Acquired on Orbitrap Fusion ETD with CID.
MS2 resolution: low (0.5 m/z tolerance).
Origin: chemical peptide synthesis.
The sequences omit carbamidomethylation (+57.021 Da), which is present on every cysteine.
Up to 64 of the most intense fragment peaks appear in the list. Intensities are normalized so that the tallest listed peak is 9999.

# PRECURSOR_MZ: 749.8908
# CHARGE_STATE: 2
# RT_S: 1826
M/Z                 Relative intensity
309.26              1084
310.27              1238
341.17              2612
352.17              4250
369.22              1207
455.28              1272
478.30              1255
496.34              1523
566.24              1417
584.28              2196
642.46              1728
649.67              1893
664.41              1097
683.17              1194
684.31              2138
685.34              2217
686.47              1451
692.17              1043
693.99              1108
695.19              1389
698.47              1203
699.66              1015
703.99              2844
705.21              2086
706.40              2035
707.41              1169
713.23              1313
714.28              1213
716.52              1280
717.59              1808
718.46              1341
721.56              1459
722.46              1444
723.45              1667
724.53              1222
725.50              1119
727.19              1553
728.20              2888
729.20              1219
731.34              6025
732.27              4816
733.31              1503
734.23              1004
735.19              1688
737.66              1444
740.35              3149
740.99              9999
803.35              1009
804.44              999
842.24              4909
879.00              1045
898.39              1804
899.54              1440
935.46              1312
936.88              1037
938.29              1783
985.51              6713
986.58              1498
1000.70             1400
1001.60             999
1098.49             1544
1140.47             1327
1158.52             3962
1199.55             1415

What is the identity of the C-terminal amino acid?
Lysine, K.

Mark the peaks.
341.17 -> y(3) +PPK, 455.28 -> y(4) +N, 684.31 -> y(6) +ND, 898.39 -> y(8) +DV, 985.51 -> y(9) +S, 1098.49 -> y(10) +L, 1199.55 -> y(11) +T, 1158.52 -> b(11), 496.34 -> b(5)-H2O, 1140.47 -> b(11)-H2O, 740.99 -> prec-H2O^2+, 986.58 -> y(9) isotope

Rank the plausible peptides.
VTVTLSDVNDNPPK
Estimated confidence: near certain